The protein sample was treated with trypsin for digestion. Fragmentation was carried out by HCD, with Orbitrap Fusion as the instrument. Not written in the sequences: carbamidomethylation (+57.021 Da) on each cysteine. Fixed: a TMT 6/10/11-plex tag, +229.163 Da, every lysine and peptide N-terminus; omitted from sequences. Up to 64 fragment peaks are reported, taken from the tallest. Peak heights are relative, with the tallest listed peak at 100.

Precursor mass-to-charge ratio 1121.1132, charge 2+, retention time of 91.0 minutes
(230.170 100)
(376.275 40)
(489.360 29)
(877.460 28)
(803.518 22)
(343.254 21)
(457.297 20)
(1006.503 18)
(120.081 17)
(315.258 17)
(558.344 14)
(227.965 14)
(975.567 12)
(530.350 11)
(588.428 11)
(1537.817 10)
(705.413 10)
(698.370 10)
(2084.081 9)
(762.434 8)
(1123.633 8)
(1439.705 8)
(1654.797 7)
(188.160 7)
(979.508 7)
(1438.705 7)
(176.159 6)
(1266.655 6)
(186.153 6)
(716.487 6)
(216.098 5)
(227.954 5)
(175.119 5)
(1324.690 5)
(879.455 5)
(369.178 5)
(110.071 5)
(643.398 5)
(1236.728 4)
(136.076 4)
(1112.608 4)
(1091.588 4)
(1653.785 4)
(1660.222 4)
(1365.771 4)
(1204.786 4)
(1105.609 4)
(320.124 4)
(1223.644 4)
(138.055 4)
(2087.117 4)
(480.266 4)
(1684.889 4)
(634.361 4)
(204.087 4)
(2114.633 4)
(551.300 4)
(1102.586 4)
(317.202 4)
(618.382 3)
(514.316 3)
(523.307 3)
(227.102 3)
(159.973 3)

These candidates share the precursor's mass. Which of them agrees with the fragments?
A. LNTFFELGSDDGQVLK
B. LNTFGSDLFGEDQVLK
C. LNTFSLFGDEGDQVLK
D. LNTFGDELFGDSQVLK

D

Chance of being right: 99%
Peaks accounted for: y1 = 376.275, y2 = 489.360, y3 = 588.428, y4 = 716.487, y5 = 803.518, y7 = 975.567, b1 = 343.254, b2 = 457.297, b3 = 558.344, b4 = 705.413, b5 = 762.434, b6 = 877.460, b7 = 1006.503, b9 = 1266.655, b11 = 1438.705, b13 = 1653.785, y8-17 = 1105.609, a1 = 315.258, a3 = 530.350, precursor-17(2+) = 1112.608, internal NT = 216.098, internal FGD = 320.124, F immonium = 120.081, cleaved tag = 230.170, b11 iso1 = 1439.705, b13 iso1 = 1654.797